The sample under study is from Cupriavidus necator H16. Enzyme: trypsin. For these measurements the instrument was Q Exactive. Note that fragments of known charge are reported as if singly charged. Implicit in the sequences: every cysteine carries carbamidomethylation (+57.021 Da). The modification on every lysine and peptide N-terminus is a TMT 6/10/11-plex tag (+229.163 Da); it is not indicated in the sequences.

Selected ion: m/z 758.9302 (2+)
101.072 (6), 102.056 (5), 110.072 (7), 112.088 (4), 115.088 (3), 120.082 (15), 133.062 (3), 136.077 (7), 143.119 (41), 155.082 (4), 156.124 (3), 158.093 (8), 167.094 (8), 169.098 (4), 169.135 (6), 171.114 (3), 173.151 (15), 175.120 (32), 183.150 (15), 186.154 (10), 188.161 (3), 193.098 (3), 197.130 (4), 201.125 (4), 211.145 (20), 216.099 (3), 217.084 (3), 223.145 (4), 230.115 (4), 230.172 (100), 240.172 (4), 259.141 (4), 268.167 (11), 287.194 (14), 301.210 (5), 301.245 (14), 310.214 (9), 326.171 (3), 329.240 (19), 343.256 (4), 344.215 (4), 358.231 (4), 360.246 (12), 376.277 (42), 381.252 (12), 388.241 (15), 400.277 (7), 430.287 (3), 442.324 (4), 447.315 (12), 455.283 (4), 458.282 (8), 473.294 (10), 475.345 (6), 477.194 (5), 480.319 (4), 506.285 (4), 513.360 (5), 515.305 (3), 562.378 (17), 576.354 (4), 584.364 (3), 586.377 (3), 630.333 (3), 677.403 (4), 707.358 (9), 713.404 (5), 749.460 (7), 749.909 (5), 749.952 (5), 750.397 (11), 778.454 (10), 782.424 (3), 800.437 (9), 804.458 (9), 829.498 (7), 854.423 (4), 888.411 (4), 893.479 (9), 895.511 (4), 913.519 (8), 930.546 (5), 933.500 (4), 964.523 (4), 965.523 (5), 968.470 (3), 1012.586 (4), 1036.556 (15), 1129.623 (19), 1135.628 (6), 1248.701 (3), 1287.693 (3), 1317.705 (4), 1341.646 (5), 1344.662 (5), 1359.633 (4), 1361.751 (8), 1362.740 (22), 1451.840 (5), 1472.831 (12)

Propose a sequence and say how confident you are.
GTPVESLVTQTR
Estimated confidence: 99%

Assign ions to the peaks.
230.172 tag ion, 175.120 y1+, 1129.623 y10+, 388.241 b2+, 287.194 b1+, 360.246 a2+, 804.458 y7+, 800.437 b6+, 158.093 y1-NH3+, 913.519 b7+, 101.072 immonium Q, 102.056 immonium E, 713.404 b5+, 1012.586 b8+, 112.088 immonium R-NH3, 259.141 y2-NH3+, 933.500 y8+, 895.511 b7-H2O+, 584.364 b4+, 782.424 b6-H2O+

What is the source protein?
Phospho-2-dehydro-3-deoxyheptonate aldolase (aroG2, Q0K2A7), residues 50 to 61.

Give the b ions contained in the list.
b1, b2, b4, b5, b6, b7 and b8.

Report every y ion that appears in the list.
y1, y7, y8 and y10.